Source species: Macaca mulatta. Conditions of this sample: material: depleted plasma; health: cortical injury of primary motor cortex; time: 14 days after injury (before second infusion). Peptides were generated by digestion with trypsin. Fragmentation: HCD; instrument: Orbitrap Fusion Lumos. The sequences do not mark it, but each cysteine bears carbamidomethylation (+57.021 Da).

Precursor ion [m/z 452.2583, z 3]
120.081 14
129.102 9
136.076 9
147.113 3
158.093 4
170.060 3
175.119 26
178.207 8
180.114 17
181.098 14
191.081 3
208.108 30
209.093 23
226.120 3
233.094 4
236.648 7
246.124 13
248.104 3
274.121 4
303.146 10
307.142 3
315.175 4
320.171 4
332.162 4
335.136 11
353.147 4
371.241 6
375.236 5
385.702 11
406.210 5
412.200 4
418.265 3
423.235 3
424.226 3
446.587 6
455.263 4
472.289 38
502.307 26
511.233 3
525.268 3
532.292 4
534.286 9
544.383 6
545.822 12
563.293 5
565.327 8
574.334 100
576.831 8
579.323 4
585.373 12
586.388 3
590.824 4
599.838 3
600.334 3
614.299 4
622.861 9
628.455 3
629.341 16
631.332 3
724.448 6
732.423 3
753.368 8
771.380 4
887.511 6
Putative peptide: not identified
Measured neutral mass: 1353.753 Da